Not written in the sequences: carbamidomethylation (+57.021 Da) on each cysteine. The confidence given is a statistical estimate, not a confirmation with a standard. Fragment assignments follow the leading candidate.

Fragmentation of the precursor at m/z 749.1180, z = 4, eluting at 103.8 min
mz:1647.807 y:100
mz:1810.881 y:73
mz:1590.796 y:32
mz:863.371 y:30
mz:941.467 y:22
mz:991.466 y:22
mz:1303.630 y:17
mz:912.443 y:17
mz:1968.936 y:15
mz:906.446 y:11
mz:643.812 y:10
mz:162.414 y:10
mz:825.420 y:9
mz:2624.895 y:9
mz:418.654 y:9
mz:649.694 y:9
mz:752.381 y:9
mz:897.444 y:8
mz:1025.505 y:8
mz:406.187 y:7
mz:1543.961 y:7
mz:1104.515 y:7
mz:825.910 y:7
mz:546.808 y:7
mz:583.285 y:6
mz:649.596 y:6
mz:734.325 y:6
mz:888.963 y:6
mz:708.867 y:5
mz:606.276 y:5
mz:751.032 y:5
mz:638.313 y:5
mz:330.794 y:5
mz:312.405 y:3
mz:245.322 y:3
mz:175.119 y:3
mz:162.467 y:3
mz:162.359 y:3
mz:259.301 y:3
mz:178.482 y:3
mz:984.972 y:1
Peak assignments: y1 at 175.119; y3 at 406.187; y5 at 606.276; y6 at 734.325; y7 at 863.371; y8 at 991.466; y11 at 1303.630; y12++ at 708.867; y13++ at 752.381; y14 at 1590.796; y15 at 1647.807; y16 at 1810.881; y17++ at 941.467; y18 at 1968.936; y18++ at 984.972; b9 at 1025.505; y11-NH3++ at 643.812; y16-NH3++ at 897.444; b11-H2O++ at 583.285
Candidate: KHEALMSDLSAYGSSIQALKEQAEACR [0.99]
Mods: only the fixed ones; Formula: C125H205N37O44S2; Theoretical neutral mass: 2992.4383 Da; Precursor mass error: +1.5 ppm; Intensity explained: 72%; Observed mass: 2992.443 Da; Residues whose order the peaks leave open: K1-L9, Q17-L19, A23-E24, A25-C26

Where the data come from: Derived from Carassius carassius. Sample conditions: material: brain; extract: phosphopeptides (TiO2 enrichment). Proteolysis was carried out with trypsin. Recorded on Q Exactive.